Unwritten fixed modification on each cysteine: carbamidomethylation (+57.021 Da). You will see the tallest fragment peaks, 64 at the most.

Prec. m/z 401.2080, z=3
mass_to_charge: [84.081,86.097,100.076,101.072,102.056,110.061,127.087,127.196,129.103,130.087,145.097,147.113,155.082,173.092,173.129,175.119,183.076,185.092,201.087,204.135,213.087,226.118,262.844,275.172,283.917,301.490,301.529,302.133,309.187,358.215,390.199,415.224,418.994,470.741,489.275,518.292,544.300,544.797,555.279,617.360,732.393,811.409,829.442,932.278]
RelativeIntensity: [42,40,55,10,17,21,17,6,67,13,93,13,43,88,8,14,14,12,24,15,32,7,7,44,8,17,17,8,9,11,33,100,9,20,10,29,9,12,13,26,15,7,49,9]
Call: ATAEPDVKDAGK, probability 0.99
Share of listed intensity explained: 74%
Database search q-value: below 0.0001
Observed mass: 1200.602 Da
Order not fixed by the main ion series: A1-T2, A3-E4
Annotation: y8++ at 415.224; a2 at 145.097; b2 at 173.092; y1-H2O at 129.103; y8 at 829.442; y3 at 275.172; b2-H2O at 155.082; K-NH3 immonium at 84.081; y4 at 390.199; internal PD at 213.087; y5 at 518.292; y6 at 617.360; internal AE at 201.087; y9-H2O++ at 470.741; E immonium at 102.056; y2 at 204.135; y7 at 732.393; internal AE-H2O at 183.076; y1 at 147.113; internal PDVKD at 555.279; y1-NH3 at 130.087; internal PD-CO at 185.092; y6++ at 309.187; internal TAE at 302.133; b3-H2O at 226.118

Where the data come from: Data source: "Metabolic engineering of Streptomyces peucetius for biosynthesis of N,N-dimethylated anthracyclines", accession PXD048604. Derived from Streptomyces peucetius subsp. caesius. Digestion of the proteins employed trypsin. Fragmentation was carried out by HCD, with Q Exactive HF as the instrument.